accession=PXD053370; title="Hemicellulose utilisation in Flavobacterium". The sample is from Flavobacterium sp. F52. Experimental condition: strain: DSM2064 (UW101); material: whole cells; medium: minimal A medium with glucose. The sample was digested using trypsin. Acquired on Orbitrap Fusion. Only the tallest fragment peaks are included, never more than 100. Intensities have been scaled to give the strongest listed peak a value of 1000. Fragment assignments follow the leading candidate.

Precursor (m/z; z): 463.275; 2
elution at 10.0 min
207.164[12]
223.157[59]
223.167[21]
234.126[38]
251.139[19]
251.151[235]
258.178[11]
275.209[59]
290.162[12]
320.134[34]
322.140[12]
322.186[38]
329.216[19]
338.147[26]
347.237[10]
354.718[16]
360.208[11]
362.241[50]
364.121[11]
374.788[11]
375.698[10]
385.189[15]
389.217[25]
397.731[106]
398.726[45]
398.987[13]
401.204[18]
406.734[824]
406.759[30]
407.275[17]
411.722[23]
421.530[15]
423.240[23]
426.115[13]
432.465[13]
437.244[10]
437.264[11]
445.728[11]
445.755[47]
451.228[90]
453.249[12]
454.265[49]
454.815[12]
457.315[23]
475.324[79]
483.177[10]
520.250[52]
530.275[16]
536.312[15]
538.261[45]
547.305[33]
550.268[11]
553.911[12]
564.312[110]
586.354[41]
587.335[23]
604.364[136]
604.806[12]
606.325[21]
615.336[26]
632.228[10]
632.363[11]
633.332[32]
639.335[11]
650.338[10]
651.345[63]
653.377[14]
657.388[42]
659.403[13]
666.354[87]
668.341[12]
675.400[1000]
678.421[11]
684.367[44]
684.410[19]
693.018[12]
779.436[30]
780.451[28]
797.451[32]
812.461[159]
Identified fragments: 275.209: y2 +KK | 362.241: y3 +S | 475.324: y4 +L | 604.364: y5 +E | 675.400: y6 +A | 812.461: y7 +H | 406.734: y7++ | 251.151: b2 +IH | 322.186: b3 +A | 451.228: b4 +E | 564.312: b5 +L | 651.345: b6 +S | 779.436: b7 +K | 258.178: y2-NH3 | 457.315: y4-H2O | 586.354: y5-H2O | 587.335: y5-NH3 | 657.388: y6-H2O | 397.731: y7-H2O++ | 633.332: b6-H2O | 223.157: a2 | 454.265: p-H2O++ | 320.134: int(HAE-H2O) | 329.216: int(LSK) | 338.147: int(HAE) | 401.204: int(AELS)
Proposed sequence: IHAELSKK
Probability: 0.99
Modifications: none; Elemental formula: C41H72N12O12; Intensity explained: 76%; Bonds covered: 7 of 7; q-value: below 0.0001